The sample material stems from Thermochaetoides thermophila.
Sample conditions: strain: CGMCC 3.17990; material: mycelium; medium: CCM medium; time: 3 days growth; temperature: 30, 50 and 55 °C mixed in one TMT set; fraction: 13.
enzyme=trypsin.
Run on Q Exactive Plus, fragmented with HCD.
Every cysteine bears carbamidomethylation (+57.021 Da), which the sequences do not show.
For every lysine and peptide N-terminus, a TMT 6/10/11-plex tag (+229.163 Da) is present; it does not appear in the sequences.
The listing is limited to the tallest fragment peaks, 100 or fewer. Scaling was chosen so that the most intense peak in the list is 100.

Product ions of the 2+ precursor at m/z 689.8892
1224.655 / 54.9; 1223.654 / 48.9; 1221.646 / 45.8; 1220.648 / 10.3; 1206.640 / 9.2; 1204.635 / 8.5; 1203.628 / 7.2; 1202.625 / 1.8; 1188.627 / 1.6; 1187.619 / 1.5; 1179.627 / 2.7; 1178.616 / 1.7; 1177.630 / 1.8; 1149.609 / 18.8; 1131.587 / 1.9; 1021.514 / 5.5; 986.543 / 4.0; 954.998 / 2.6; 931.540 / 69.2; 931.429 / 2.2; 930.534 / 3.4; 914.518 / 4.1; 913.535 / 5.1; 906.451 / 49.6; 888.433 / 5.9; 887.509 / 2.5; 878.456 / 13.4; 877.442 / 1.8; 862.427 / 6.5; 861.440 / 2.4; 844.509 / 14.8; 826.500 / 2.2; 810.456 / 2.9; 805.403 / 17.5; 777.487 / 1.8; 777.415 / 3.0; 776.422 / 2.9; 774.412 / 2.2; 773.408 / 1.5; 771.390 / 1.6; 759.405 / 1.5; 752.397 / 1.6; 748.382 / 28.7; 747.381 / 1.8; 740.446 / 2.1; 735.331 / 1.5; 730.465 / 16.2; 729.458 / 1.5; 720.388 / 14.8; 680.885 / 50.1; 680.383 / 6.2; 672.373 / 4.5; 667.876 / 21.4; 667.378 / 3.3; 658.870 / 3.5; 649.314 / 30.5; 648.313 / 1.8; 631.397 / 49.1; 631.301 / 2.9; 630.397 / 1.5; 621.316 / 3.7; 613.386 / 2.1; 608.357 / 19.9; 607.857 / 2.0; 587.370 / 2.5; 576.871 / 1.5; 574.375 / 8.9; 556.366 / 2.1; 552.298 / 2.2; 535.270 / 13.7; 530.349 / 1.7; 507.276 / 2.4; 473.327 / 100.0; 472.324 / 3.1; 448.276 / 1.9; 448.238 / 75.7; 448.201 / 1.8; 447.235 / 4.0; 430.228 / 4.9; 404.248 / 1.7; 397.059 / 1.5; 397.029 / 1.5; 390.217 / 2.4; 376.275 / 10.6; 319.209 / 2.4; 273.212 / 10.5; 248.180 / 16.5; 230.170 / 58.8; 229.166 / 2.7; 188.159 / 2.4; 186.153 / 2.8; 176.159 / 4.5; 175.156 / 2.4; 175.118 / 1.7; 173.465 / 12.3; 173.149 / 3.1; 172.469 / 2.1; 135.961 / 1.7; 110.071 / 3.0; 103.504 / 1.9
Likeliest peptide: W(diox)SNVGTPK
Assignment confidence: strong
PTMs: dioxidation on W1; Elemental formula: C56[13C]8H101N13[15N]2O18; Theoretical neutral mass: 1377.7658 Da; Intensity explained: 60%; Bond coverage: 7 of 7; Protein match: Putative FAD binding protein (CTHT_0046740, G0S9Q6); Protein positions: 79-86; Species: Chaetomium thermophilum
Assigned peaks:
m/z 376.275: y1+
m/z 473.327: y2+
m/z 574.375: y3+
m/z 631.397: y4+
m/z 730.465: y5+
m/z 844.509: y6+
m/z 931.540: y7+
m/z 448.238: b1+
m/z 535.270: b2+
m/z 649.314: b3+
m/z 748.382: b4+
m/z 805.403: b5+
m/z 906.451: b6+
m/z 556.366: y3-H2O+
m/z 613.386: y4-H2O+
m/z 826.500: y6-H2O+
m/z 913.535: y7-H2O+
m/z 914.518: y7-NH3+
m/z 631.301: b3-H2O+
m/z 888.433: b6-H2O+
m/z 507.276: a2+
m/z 621.316: a3+
m/z 720.388: a4+
m/z 878.456: a6+
m/z 680.885: p-H2O++
m/z 230.170: cleaved tag